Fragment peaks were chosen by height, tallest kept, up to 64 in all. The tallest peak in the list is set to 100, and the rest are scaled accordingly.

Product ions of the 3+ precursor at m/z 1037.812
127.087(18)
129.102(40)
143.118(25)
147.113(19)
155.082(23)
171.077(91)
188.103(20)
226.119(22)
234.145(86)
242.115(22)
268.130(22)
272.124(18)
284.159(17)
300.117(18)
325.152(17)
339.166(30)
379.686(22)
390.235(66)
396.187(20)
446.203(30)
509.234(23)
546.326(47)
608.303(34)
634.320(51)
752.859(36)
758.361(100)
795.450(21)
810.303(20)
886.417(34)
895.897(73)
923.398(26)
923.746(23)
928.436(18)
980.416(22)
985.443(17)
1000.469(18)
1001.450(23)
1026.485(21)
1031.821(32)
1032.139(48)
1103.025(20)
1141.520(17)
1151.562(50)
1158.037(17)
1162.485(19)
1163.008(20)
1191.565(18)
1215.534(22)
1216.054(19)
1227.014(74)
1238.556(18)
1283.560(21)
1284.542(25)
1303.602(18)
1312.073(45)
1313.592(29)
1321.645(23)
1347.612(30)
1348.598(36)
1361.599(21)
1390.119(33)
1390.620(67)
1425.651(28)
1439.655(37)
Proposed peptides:
#1 SGNC(+57.02)YLDIRPRGDNGDTAC(+57.02)SNEIGVGVSK - 90%
Molecular formula: C125H203N41O48S2
Intensity explained: 44%
Bonds covered: 12 of 28
From protein: Fibrillin-1 (Fbn1, Q61554)
Location: 1533-1561
Protein's organism: Mus musculus
Neutral mass: 3110.414 Da
Residues the ladder does not order: S1-D7, R9-D13, N14-D16, T17-N21
Assignments: y(1) +K at 147.113, y(2) +S at 234.145, y(4) +GV at 390.235, y(6) +GV at 546.326, y(13) at 1321.645, y(22)++ at 1151.562, b(7) at 810.303, b(8) +I at 923.398, b(13)++ at 752.859, b(16)++ +NGD at 895.897, b(21)++ at 1162.485, b(22)++ +E at 1227.014, b(23)++ +I at 1283.560, b(24)++ +G at 1312.073, b(25)++ +V at 1361.599, b(26)++ +G at 1390.119, b(27)++ +V at 1439.655, y(1)-H2O at 129.102, precursor-H2O+++ at 1031.821, precursor-NH3+++ at 1032.139, b(26)++ 13C at 1390.620

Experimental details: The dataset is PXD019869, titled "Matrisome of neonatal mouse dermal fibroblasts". The sample is from Mus musculus. Sample details: material: extracellular matrix deposited by neonatal dermal fibroblasts; genotype: Spag17 heterozygous; extract: decellularized matrix, urea solubilized, deglycosylated, Lys-C/trypsin digest. The peptides result from digestion with trypsin. Instrument: LTQ Orbitrap Velos.